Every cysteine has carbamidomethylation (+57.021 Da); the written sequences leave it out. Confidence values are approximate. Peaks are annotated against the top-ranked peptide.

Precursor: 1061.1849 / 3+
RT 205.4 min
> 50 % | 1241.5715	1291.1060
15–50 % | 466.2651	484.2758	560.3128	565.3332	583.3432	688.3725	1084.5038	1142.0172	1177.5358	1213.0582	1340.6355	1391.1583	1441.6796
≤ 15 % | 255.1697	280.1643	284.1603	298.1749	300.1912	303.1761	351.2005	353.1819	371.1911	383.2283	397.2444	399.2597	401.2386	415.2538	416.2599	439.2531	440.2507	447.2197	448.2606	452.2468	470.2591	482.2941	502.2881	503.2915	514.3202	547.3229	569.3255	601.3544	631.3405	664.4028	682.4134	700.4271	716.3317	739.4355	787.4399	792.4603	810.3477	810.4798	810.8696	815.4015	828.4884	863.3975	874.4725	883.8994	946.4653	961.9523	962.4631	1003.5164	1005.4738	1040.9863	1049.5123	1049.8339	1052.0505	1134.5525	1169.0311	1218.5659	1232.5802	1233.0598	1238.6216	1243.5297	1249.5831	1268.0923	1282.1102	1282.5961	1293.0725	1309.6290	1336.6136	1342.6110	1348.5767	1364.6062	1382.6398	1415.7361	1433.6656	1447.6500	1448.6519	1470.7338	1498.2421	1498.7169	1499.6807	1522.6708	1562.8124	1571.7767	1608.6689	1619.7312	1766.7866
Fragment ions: 303.1761 = y2 +QR, 416.2599 = y3 +I, 503.2915 = y4 +S, 560.3128 = y5 +G, 688.3725 = y6 +Q, 787.4399 = y7 +V, 874.4725 = y8 +S, 1003.5164 = y9 +E, 1134.5525 = y10 +M, 1249.5831 = y11 +D, 1336.6136 = y12 +S, 1522.6708 = y14 +S(fo)A, 1619.7312 = y15 +P, 1766.7866 = y16 +F, 883.8994 = y16²⁺, 961.9523 = y17²⁺ +R, 1005.4738 = y18²⁺ +S, 1040.9863 = y19²⁺ +A, 1084.5038 = y20²⁺ +S, 1142.0172 = y21²⁺ +D, 1177.5358 = y22²⁺ +A, 1213.0582 = y23²⁺ +A, 1241.5715 = y24²⁺ +G, 1291.1060 = y25²⁺ +V, 1340.6355 = y26²⁺ +V, 1391.1583 = y27²⁺ +T, 1441.6796 = y28²⁺ +T, 300.1912 = b3 +SVI, 401.2386 = b4 +T, 502.2881 = b5 +T, 601.3544 = b6 +V, 700.4271 = b7 +V, 828.4884 = b9 +GA, 1415.7361 = b15, 1562.8124 = b16 +F, 1169.0311 = y22-NH3²⁺, 1233.0598 = y24-NH3²⁺, 1282.5961 = y25-NH3²⁺, 1382.6398 = y27-NH3²⁺, 383.2283 = b4-H2O, 484.2758 = b5-H2O, 583.3432 = b6-H2O, 682.4134 = b7-H2O, 739.4355 = b8-H2O, 810.4798 = b9-H2O, 415.2538 = internal-VITT
Assignment: SVITTVVGAADSASRFPS(fo)ASDMESVQGSIQR, 45% or SVITTVVGAADSASRFPSAS(fo)DMESVQGSIQR, 40%
The peaks do not settle the modification site.

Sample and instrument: Experimental condition: organism: Synechococcus; treatment: uninfected. Digested with trypsin. Instrument: Q Exactive, HCD.